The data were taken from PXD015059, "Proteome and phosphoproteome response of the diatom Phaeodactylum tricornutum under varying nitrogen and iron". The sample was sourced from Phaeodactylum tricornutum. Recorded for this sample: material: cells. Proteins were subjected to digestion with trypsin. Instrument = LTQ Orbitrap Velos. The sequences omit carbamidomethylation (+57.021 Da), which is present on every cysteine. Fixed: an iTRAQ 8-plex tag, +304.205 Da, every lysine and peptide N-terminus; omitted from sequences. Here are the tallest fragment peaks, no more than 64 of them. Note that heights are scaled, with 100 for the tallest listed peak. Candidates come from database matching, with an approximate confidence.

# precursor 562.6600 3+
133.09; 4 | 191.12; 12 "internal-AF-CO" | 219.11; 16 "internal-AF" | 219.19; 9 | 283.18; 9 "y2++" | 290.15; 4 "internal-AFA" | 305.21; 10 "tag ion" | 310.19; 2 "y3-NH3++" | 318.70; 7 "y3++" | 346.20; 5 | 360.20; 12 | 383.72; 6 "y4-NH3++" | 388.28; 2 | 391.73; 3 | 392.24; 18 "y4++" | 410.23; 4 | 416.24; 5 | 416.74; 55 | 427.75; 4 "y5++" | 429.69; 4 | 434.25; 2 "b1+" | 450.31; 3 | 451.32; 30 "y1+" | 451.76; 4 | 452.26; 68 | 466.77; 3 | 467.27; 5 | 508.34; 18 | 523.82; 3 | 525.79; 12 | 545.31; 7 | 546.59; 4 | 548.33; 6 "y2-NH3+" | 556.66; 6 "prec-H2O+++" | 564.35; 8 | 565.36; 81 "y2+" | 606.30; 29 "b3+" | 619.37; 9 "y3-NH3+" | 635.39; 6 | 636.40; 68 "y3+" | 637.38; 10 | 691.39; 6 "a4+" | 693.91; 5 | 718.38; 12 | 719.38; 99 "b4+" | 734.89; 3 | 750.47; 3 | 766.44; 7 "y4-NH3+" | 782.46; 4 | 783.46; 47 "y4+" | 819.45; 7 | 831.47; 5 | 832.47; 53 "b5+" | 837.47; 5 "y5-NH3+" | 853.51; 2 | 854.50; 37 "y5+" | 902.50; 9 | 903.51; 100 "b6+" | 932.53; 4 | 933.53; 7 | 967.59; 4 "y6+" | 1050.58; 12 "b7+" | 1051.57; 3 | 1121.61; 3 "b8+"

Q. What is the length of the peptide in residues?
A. Residues: 10.

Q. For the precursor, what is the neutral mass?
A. Evaluating 3 × (m/z − 1.00728) gives 1684.958 Da.

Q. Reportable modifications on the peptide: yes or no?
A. None to report.

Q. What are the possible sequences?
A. EGDIIAFANK 0.99